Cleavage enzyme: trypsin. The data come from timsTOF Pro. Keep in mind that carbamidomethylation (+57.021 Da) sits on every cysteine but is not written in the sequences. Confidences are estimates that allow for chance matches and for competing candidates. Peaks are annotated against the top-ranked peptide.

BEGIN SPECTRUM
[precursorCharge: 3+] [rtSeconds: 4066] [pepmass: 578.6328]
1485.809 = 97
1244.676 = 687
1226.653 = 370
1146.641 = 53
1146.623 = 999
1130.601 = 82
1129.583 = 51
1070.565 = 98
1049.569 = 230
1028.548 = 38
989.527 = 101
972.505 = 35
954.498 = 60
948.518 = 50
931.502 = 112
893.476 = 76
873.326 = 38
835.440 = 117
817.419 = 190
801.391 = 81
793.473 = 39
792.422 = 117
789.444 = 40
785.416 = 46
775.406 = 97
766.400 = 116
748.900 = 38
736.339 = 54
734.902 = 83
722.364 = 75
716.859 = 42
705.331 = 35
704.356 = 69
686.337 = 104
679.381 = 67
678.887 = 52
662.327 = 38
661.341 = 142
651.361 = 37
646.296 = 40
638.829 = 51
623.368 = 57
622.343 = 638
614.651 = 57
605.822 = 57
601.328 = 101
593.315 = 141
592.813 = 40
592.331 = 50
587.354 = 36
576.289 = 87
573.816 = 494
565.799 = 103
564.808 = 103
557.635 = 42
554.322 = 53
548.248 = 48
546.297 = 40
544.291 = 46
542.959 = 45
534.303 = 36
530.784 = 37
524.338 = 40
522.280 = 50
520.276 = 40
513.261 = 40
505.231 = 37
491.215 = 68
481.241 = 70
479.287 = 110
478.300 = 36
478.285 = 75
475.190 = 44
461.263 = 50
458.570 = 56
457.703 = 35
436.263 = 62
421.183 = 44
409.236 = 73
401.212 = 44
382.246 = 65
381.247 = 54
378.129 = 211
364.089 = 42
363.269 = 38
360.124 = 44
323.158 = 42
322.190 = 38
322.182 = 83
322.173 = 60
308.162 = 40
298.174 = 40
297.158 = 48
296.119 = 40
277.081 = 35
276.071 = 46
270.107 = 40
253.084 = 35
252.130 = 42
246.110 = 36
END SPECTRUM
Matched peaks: 297.16 = y4(2+); 360.12 = b3-H2O; 378.13 = b3; 461.26 = y3-NH3; 478.29 = y3; 491.22 = b4; 505.23 = internal LEDF; 548.25 = internal EDFR; 564.81 = y9-H2O(2+); 573.82 = y9(2+); 576.29 = y4-NH3; 593.32 = y4; 622.34 = y10(2+); 678.89 = y11(2+); 704.36 = y5-H2O; 705.33 = y5-NH3; 722.36 = y5; 734.90 = y12-NH3(2+); 817.42 = y6-H2O; 835.44 = y6; 931.50 = y7-NH3; 948.52 = y7; 1049.57 = y8; 1129.58 = y9-NH3; 1146.62 = y9; 1226.65 = y10-NH3; 1485.81 = y12
Candidates, best first:
1. TM[+15.9949]ELPPTILEDFRR: 99%
Modifications: oxidation on M2
Formula: C76H124N20O24S
Calculated monoisotopic mass: 1732.8818 Da
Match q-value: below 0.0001
Order not shown by the fragments: T1-M2, F12-R14